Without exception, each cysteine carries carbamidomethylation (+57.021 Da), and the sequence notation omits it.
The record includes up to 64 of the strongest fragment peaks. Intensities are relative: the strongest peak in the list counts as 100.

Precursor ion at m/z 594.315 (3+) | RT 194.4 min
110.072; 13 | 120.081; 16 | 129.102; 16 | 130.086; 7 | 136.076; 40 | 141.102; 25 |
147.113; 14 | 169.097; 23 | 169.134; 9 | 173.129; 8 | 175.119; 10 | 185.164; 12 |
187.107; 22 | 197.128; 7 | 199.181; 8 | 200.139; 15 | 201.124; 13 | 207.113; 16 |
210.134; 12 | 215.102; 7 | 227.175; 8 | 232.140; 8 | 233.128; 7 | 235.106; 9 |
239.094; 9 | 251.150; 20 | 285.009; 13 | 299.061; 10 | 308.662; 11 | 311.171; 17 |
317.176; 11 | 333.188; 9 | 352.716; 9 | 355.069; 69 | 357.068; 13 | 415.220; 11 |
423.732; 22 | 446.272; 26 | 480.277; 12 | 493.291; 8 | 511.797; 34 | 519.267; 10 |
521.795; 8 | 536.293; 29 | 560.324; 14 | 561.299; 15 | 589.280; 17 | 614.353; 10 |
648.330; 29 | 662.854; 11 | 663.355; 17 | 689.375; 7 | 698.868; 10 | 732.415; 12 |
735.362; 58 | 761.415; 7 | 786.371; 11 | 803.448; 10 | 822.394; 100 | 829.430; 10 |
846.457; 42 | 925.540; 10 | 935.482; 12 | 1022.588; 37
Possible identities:
#1 LHR(+0.98)GAPVNISSSDLTGR [fair]
#2 LHRGAPVN(+0.98)ISSSDLTGR [speculative]
Localization is not certain.
Protein: Casein kinase I isoform delta (CSNK1D, P48730); Observed mass: 1779.923 Da
Identified fragments under the best match: 110.072 = immonium H; 141.102 = AP-CO internal; 169.097 = AP internal; 169.134 = PV-CO internal; 173.129 = IS-CO internal; 175.119 = y_1; 197.128 = PV internal; 201.124 = IS internal; 232.140 = y_2; 251.150 = b_2; 308.662 = b_6-NH3²⁺; 311.171 = PVN internal; 317.176 = b_6²⁺; 333.188 = y_3; 415.220 = b_8-NH3²⁺; 423.732 = b_8²⁺; 446.272 = y_4; 480.277 = b_9²⁺; 519.267 = b_5-NH3; 536.293 = b_5; 561.299 = y_5; 648.330 = y_6; 732.415 = b_7; 735.362 = y_7; 822.394 = y_8; 829.430 = b_8-NH3; 846.457 = b_8; 935.482 = y_9

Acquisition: The material is from Homo sapiens. The sample: extract: multidrug inhibitor bead kinase enrichment; method: 2 m monolithic silica-C18 column, Q Exactive. Cleaved with trypsin. MS2 fragmentation method: HCD.